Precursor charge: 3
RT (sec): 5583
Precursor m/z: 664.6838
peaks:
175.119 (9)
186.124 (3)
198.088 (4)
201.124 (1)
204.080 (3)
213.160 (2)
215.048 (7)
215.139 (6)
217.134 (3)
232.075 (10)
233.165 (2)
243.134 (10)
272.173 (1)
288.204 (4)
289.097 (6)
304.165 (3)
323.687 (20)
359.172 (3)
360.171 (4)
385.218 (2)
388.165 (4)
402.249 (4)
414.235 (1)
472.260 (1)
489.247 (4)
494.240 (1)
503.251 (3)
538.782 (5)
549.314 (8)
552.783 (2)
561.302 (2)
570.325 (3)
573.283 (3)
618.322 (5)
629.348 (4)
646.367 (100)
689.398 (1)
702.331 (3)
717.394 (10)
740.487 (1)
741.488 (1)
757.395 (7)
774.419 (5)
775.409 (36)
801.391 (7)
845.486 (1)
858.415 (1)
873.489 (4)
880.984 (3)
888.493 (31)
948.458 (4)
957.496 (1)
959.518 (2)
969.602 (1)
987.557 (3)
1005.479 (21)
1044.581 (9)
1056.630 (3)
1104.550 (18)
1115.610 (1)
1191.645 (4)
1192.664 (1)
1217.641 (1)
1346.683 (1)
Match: AC[Carbamidomethyl]GVGKEVFGVLEPFNIR
Certainty: 99%
Also possible: -
Mods: carbamidomethylation on C2 | Molecular formula: C90H142N24O25S | Monoisotopic mass: 1991.0299 Da | Protein match: Lysine-sensitive aspartokinase 3 (lysC, P08660) | Organism: Escherichia coli | Precursor neutral mass: 1991.030 Da | Residues whose order the peaks leave open: A1-C2
Peak annotations: {"y1": 175.119, "int GK": 186.124, "a2": 204.080, "int VL": 213.160, "int LE-CO": 215.139, "b2": 232.075, "int LE": 243.134, "y2": 288.204, "b3": 289.097, "int VFG": 304.165, "y5²⁺": 323.687, "int PFN": 359.172, "a4": 360.171, "y3-NH3": 385.218, "b4": 388.165, "y3": 402.249, "int VGKE": 414.235, "b10-H2O²⁺": 494.240, "b10²⁺": 503.251, "y4": 549.314, "b11²⁺": 552.783, "b6": 573.283, "y5-NH3": 629.348, "y5": 646.367, "b7": 702.331, "y6-H2O": 757.395, "y13²⁺": 774.419, "y6": 775.409, "b8": 801.391, "y16²⁺": 880.984, "y7": 888.493, "b9": 948.458, "y8": 987.557, "b10": 1005.479, "y9": 1044.581, "b11": 1104.550, "y10": 1191.645, "b12": 1217.641, "b13": 1346.683}

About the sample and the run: In terms of species, the sample is from Escherichia coli. Digestion: trypsin. Acquisition: HCD on Q Exactive Plus.